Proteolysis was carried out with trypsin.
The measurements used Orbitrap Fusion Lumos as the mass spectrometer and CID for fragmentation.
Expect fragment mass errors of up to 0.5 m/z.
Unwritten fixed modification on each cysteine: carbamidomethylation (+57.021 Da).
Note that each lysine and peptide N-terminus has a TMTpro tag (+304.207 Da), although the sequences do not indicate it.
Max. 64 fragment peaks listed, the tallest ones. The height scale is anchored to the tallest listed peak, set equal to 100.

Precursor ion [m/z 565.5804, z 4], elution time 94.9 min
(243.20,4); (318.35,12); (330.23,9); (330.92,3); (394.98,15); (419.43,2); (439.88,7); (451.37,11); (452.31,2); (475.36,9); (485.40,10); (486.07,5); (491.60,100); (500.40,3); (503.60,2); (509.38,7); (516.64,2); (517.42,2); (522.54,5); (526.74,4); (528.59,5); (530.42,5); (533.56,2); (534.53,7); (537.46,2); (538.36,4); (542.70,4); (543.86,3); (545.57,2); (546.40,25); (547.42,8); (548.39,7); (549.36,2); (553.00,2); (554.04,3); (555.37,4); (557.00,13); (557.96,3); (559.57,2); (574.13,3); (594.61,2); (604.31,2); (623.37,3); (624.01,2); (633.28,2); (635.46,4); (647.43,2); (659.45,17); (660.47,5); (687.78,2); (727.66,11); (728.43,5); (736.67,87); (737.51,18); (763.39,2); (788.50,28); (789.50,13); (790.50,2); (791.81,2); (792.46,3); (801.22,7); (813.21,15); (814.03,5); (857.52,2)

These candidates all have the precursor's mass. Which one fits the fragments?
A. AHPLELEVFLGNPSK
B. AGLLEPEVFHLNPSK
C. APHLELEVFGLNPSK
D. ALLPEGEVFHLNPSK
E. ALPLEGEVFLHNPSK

The peptide is AGLLEPEVFHLNPSK (B). Matched fragment ions of the b and y series: 9 for A, 17 for B, 8 for C, 10 for D and 9 for E.

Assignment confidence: secure
Labelled peaks: y3^2+ at 318.35; b4^2+ at 330.23; b5^2+ at 394.98; y1 at 451.37; y1 M+1 at 452.31; y10^3+ at 491.60; y2 at 538.36; b3 at 546.40; b3 M+1 at 547.42; y3 at 635.46; b4 at 659.45; b4 M+1 at 660.47; y10-18^2+ at 727.66; y10^2+ at 736.67; b5 at 788.50; b5 M+1 at 789.50; b12^2+ at 813.21